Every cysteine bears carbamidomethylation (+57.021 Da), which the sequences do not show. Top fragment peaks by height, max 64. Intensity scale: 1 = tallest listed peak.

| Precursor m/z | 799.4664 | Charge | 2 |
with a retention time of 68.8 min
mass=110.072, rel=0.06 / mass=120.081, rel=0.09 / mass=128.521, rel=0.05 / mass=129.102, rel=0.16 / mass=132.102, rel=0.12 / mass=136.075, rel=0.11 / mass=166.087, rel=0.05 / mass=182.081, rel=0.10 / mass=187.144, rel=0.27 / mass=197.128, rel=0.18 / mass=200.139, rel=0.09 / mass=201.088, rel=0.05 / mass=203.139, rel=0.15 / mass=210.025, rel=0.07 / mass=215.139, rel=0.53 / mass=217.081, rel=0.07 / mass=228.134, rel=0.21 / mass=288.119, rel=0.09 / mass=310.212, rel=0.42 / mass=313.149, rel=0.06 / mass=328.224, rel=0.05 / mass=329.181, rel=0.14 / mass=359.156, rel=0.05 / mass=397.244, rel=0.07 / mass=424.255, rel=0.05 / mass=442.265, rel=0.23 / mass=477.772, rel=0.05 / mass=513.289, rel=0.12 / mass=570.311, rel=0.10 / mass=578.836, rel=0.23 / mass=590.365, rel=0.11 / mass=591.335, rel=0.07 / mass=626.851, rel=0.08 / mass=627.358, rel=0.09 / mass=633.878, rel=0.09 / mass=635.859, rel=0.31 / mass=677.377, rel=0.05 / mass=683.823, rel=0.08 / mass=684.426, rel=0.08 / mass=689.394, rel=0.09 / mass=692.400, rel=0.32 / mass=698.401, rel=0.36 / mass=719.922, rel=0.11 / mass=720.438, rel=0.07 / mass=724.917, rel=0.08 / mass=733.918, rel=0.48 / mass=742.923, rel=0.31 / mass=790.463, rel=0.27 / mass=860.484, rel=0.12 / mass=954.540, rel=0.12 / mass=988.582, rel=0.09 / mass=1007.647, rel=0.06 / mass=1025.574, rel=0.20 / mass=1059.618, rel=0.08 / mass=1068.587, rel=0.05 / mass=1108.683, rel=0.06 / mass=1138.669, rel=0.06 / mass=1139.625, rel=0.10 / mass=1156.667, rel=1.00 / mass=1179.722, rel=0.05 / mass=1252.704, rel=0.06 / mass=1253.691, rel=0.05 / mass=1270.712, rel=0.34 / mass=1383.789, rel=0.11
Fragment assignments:
- y1, 132.102
- a2, 187.144
- b2-H2O, 197.128
- int. AK, 200.139
- int. EA, 201.088
- y2, 203.139
- b2, 215.139
- int. SE, 217.081
- int. IN, 228.134
- int. ASE, 288.119
- b3-H2O, 310.212
- b3, 328.224
- int. TIN, 329.181
- int. ASEA, 359.156
- b4-H2O, 424.255
- b4, 442.265
- y11^2, 578.836
- b11^2, 590.365
- y12-H2O^2, 626.851
- b12^2, 633.878
- y12^2, 635.859
- b13-H2O^2, 689.394
- y13^2, 692.400
- b13^2, 698.401
- b7-H2O, 720.438
- b14-H2O^2, 724.917
- b14^2, 733.918
- y14^2, 742.923
- precursor-H2O^2, 790.463
- y8, 860.484
- y9, 988.582
- y10, 1059.618
- b10, 1108.683
- y11-H2O, 1138.669
- y11, 1156.667
- b11, 1179.722
- y12-H2O, 1252.704
- y12-NH3, 1253.691
- y12, 1270.712
- y13, 1383.789
Rank 1: LTINPAKRITASEAL 0.99
PTMs: none; Theoretical neutral mass: 1596.9199 Da; Precursor error: -1.0 ppm; Bond coverage: 12 of 14

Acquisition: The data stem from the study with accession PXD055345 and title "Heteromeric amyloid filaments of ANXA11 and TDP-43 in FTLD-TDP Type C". The sample analysed here came from Homo sapiens. Experimental condition: material: prefrontal cortex, sarkosyl-insoluble filament extract; clinical group: FTLD-TDP type C; extract: sarkosyl-insoluble, chymotrypsin digest; fraction: 1. Proteins were cut into peptides with chymotrypsin. The mass spectrometer used was Q Exactive Plus, with HCD as the fragmentation method.